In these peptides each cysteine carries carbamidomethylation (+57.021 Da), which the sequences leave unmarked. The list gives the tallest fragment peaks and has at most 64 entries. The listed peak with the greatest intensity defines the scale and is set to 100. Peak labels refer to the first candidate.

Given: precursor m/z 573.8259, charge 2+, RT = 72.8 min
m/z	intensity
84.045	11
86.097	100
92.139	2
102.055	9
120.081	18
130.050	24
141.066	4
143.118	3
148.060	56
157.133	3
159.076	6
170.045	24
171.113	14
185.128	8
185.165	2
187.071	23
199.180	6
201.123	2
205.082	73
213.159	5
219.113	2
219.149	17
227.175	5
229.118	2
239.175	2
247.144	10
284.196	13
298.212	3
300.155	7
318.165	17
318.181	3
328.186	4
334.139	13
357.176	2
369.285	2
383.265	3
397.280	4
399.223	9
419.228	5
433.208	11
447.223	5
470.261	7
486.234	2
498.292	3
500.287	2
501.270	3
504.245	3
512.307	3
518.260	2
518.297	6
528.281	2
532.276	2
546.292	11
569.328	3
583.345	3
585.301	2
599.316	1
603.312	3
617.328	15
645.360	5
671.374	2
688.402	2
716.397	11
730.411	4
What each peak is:
148.060: y1 +E
205.082: y2 +G
318.165: y3 +L
247.144: b2 +VF
318.181: b3 +A
433.208: b4 +D
546.292: b5 +I
645.360: b6 +V
716.397: b7 +A
130.050: y1-H2O
187.071: y2-H2O
300.155: y3-H2O
583.345: y6-H2O
528.281: b5-H2O
219.149: a2
518.297: a5
688.402: a7
143.118: int(VA-CO)
157.133: int(AI-CO)
171.113: int(VA)
185.128: int(AI)
185.165: int(IV-CO)
199.180: int(IL-CO)
201.123: int(DI-CO)
213.159: int(IV)
219.113: int(FA)
227.175: int(IL)
229.118: int(DI)
284.196: int(IVA)
298.212: int(AIL)
328.186: int(DIV)
334.139: int(FAD)
397.280: int(IVAI)
399.223: int(ADIV)
447.223: int(FADI)
84.045: imm. E-H2O
86.097: imm. L/I
102.055: imm. E
120.081: imm. F
Best match: VFADIVAILGE (prob. 0.99)
Molecular formula: C54H87N11O16
Theoretical neutral mass: 1145.6332 Da
Error: +3.5 ppm
Cleavages seen: 9 of 10
Protein: Adenylate kinase (adk, C7GCY3)
Protein's organism: Roseburia intestinalis
Neutral mass: 1145.637 Da

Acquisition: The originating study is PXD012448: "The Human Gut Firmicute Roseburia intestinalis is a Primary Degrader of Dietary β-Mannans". Species of origin: Roseburia intestinalis L1-82. Sample details: strain: L1-82; genome: PRJNA30005; medium: YCFA with 0.5% glucose; time: mid-exponential phase. Protease: trypsin. The spectra come from Q Exactive, and fragmentation was by HCD.